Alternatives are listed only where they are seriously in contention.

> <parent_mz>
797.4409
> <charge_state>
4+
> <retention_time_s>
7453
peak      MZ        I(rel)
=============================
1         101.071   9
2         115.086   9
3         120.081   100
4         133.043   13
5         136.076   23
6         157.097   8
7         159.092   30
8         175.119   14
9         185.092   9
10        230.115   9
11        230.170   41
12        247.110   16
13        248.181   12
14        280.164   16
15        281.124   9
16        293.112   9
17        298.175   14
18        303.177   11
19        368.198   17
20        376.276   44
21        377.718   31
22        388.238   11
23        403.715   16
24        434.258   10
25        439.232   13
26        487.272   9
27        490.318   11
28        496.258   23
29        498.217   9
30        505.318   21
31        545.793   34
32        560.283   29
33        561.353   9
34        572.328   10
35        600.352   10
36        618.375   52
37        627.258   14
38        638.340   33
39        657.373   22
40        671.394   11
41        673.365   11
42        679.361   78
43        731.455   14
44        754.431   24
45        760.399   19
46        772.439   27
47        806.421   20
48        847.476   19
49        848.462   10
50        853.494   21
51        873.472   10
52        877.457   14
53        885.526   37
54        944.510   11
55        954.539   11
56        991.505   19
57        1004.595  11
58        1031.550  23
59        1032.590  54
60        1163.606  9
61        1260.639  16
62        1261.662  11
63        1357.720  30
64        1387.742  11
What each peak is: 175.12 = y1 +R, 303.18 = y2 +Q, 560.28 = y5 +GAE, 673.37 = y6 +L, 760.40 = y7 +S, 873.47 = y8 +L, 944.51 = y9 +A, 1031.55 = y10 +S, 1387.74 = y14, 638.34 = b4, 806.42 = b6 +PA, 877.46 = b7 +A, 991.51 = b8 +N, 280.16 = int(LSP-H2O), 298.18 = int(LSP), 101.07 = Imm-Q, 120.08 = Imm-F, 230.17 = whole tag
Likeliest peptide: (tmt)-SSFSPAANVLLSPLSVATALSALSLGAEQR [90%]
PTMs: a TMT 6/10/11-plex tag on the N-terminus
Formula: C138[13C]4H237N36[15N]O45
Mass error: -4.8 ppm
Share of listed intensity explained: 31%
Bond coverage: 13 of 29
Protein's organism: Canis lupus
Looks chimeric with: (tmt)-EQIGPVTQEFWDNLEK(tmt)/3 at m/z 797.76, with 376.28 = y1, 487.27 = b2, 505.32 = y2, 600.35 = b3, 657.37 = b4, 754.43 = b5, 847.48 = y5, 853.49 = b6, 954.54 = b7

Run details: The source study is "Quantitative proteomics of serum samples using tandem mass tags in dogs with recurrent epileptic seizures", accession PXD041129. Taxon: Canis lupus. Recorded for this sample: material: serum. Protein cleavage by trypsin. Mass spectrometer: Q Exactive.